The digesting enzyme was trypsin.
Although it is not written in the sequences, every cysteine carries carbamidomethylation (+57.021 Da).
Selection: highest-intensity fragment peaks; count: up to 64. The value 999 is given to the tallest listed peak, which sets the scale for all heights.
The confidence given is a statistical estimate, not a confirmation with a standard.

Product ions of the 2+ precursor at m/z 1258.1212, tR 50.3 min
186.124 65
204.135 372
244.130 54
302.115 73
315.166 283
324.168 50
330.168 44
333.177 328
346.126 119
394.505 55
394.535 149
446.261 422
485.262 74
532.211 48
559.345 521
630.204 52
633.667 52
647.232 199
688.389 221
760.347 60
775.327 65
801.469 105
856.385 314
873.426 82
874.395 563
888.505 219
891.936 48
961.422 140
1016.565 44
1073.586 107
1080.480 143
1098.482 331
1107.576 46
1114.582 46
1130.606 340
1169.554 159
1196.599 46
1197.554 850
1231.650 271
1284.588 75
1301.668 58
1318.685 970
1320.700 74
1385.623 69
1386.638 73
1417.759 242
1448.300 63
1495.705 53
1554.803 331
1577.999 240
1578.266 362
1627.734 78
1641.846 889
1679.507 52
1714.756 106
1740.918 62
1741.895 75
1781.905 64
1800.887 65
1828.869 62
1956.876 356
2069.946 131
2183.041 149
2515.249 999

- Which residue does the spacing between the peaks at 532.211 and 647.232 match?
  The residue matching the gap of 115.021 is aspartate (D), residue mass 115.027.

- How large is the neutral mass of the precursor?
  The neutral mass is 2514.228 Da, from (m/z − 1.00728) × 2.

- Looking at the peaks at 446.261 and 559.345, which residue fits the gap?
  The gap amounts to 113.084; the matching residue is leucine or isoleucine (L/I) at residue mass 113.084.

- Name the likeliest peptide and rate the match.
  WDTEDKVSHVSTGGGASLELLEGK - confident, 99%

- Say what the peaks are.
  186.12 (y2-H2O), 204.14 (y2), 244.13 (internal-DK), 302.12 (b2), 315.17 (y3-H2O), 324.17 (internal-VSH), 330.17 (internal-SLE), 333.18 (y3), 346.13 (internal-DTE), 446.26 (y4), 485.26 (internal-ELLE), 532.21 (b4), 559.35 (y5), 647.23 (b5), 688.39 (y6), 775.33 (b6), 801.47 (y7), 856.39 (b7-H2O), 874.40 (b7), 888.51 (y8), 961.42 (b8), 1016.57 (y10), 1073.59 (y11), 1080.48 (b9-H2O), 1098.48 (b9), 1107.58 (y22++), 1130.61 (y12), 1169.55 (a10), 1197.55 (b10), 1231.65 (y13), 1284.59 (b11), 1301.67 (y14-NH3), 1318.69 (y14), 1385.62 (b12), 1386.64 (b12 iso1), 1417.76 (y15), 1554.80 (y16), 1627.73 (b16), 1641.85 (y17), 1714.76 (b17), 1740.92 (y18), 1956.88 (b19), 2183.04 (b21), 2515.25 (prec)

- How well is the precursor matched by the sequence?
  Calculation gives m/z 1258.1192, hence an error of +1.6 ppm.

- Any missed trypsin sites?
  1: after K6.

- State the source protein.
  Phosphoglycerate kinase (PGK, P41759), residues 381 to 404 (shared; other genes: 1).